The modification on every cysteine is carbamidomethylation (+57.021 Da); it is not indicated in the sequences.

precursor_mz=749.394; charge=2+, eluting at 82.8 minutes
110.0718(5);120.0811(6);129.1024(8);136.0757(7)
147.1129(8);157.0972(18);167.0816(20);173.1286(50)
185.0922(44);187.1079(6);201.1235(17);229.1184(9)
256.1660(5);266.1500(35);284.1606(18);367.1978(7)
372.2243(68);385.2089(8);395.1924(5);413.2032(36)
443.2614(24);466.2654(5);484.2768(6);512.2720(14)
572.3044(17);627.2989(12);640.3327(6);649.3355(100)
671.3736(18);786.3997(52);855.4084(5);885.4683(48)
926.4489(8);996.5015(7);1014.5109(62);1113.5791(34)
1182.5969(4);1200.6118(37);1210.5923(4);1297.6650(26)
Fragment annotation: 147.1129 y1 +K, 372.2243 y4 +PGA, 443.2614 y5 +A, 572.3044 y6 +E, 671.3736 y7 +V, 786.3997 y8 +D, 885.4683 y9 +V, 1014.5109 y10 +E, 1113.5791 y11 +V, 1200.6118 y12 +S, 1297.6650 y13 +P, 649.3355 y13++, 201.1235 b2 +SL, 385.2089 b4 +PS, 484.2768 b5 +V, 129.1024 y1-H2O, 996.5015 y10-H2O, 1182.5969 y12-H2O, 640.3327 y13-H2O++, 367.1978 b4-H2O, 466.2654 b5-H2O, 173.1286 a2, 157.0972 PS-CO internal, 167.0816 PS-H2O internal, 185.0922 PS internal, 187.1079 SV internal, 229.1184 VE internal, 266.1500 PSV-H2O internal, 284.1606 PSV internal, 413.2032 PSVE internal, 512.2720 PSVEV internal, 627.2989 PSVEVD internal
Interpretation: SLPSVEVDVEAPGAK
Assignment confidence: secure, 99%
Mods: none
Theoretical neutral mass: 1496.7722 Da
Intensity explained: 95%
Source protein: Protein AHNAK2 (AHNAK2, Q8IVF2)
Species: Homo sapiens
Observed mass: 1496.773 Da

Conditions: The specimen is from Homo sapiens. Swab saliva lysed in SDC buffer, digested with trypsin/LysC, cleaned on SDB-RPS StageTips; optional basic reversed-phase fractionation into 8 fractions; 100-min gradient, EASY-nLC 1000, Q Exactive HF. Fragment ions were generated by HCD.